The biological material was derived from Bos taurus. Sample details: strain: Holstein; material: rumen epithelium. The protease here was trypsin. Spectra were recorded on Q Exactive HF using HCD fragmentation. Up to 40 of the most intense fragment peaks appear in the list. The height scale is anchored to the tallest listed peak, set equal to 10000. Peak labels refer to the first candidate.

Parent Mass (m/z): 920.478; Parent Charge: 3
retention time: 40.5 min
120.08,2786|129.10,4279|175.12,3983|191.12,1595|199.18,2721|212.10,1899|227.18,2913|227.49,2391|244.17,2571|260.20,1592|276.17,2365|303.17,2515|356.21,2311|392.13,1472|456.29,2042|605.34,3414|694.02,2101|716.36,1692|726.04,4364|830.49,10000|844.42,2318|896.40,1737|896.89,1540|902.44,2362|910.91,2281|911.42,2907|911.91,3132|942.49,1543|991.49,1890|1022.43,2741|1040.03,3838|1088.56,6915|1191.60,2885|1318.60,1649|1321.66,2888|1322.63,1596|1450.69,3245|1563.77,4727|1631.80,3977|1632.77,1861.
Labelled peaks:
m/z 175.12: y1 +R
m/z 605.34: y5
m/z 303.17: y5 2+
m/z 830.49: y7 +PK
m/z 991.49: y17 2+
m/z 1040.03: y18 2+ +P
m/z 1088.56: y19 2+ +P
m/z 227.18: b2 +LL
m/z 356.21: b3 +E
m/z 199.18: a2
m/z 120.08: Imm-F
Candidate sequences:
* LLELDPPPKEDDENPNIPKPVSFR (strong, 90%)
Mods: none
Calculated mass: 2758.4178 Da
Share of listed intensity explained: 38%